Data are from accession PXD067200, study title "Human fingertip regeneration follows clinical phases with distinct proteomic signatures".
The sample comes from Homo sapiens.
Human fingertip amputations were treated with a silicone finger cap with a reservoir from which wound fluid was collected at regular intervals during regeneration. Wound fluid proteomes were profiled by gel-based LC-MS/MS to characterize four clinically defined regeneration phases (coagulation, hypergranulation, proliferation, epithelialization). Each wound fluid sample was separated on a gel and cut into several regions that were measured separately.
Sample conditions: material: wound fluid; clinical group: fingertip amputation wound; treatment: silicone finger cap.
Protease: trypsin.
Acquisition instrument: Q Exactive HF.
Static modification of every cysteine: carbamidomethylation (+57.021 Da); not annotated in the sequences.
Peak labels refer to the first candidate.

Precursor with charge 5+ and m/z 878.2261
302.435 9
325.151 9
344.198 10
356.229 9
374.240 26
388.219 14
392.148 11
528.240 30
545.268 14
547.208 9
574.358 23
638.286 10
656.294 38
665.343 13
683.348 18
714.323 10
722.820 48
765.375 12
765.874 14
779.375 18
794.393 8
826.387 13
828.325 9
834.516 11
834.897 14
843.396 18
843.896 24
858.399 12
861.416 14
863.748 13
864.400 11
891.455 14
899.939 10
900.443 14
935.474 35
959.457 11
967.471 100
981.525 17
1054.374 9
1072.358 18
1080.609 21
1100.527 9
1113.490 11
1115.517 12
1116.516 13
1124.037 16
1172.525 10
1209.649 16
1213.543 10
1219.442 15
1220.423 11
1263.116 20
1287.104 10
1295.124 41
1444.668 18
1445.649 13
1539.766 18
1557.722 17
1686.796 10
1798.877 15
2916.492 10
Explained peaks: y16(2+) 967.471 | y19(2+) 1124.037 | y23(2+) 1295.124 | y23(3+) 863.748 | b6 683.348 | b10 1115.517 | b14 1444.668 | b14(2+) 722.820 | b15 1557.722 | b15(2+) 779.375 | b16(2+) 843.396 | b17 1798.877 | b17(2+) 899.939 | y16-CH4SO(2+) 935.474 | y23-CH4SO(2+) 1263.116 | b6-H2O 665.343 | b14-NH3(2+) 714.323 | b16-NH3(2+) 834.897 | internal PFV 344.198 | internal PGTSGQ 528.240 | b16(2+) 13C 843.896 | b17(2+) 13C 900.443 | b10 13C 1116.516
Candidates, best first:
1. TPFVTHPGYDTGNGIQLPGTSGQQPSVGQQM(ox)IFEEHGFRR	low